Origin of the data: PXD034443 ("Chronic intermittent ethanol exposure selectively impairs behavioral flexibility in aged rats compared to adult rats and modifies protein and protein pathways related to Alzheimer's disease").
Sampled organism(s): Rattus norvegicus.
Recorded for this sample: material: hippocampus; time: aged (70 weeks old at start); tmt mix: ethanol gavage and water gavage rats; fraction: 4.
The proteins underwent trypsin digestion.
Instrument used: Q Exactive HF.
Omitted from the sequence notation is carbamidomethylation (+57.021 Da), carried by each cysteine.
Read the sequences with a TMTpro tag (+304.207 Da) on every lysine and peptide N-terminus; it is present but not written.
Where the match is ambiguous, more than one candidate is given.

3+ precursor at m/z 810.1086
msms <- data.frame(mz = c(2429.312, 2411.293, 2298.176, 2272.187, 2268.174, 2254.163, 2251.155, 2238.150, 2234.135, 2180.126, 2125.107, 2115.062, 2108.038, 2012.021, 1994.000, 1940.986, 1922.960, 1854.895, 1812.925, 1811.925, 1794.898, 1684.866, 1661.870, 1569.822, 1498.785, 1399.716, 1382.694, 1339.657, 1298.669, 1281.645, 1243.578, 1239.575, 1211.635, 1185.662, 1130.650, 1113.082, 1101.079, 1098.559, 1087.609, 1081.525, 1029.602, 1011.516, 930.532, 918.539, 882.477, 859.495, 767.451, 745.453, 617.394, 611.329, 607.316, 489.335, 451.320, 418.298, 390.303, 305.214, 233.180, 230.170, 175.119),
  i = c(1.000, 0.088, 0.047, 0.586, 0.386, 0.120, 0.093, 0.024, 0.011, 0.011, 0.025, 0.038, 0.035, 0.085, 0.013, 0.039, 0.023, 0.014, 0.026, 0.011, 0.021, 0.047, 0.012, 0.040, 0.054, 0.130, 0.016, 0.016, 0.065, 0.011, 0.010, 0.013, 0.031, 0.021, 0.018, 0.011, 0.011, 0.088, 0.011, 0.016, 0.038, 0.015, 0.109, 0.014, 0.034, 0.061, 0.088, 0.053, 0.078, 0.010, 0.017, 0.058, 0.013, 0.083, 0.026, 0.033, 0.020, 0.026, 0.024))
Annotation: 175.12 = y1 | 305.21 = whole tag | 390.30 = a1 | 418.30 = b1 | 489.34 = b2 | 617.39 = b3 | 745.45 = b4 | 767.45 = y3 | 859.50 = b5 | 882.48 = y4 | 930.53 = b6 | 1011.52 = y5 | 1029.60 = b7 | 1081.53 = y6-NH3 | 1098.56 = y6 | 1130.65 = b8 | 1211.64 = y7 | 1281.65 = y8-NH3 | 1298.67 = y8 | 1382.69 = y9-NH3 | 1399.72 = y9 | 1498.79 = y10 | 1569.82 = y11 | 1661.87 = b13 | 1794.90 = y13-NH3 | 1811.93 = y13 | 1922.96 = y14-NH3 | 1994.00 = y15-NH3
Top hit: LAQQNAVTSLSEDCKR
Confidence: secure, 99%
Mods: only the fixed ones
Formula: C89[13C]14H176N26[15N]4O34S
Calculated monoisotopic mass: 2427.3037 Da
Mass error: +0.1 ppm
Share of listed intensity explained: 30%
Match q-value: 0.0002
Precursor neutral mass: 2427.304 Da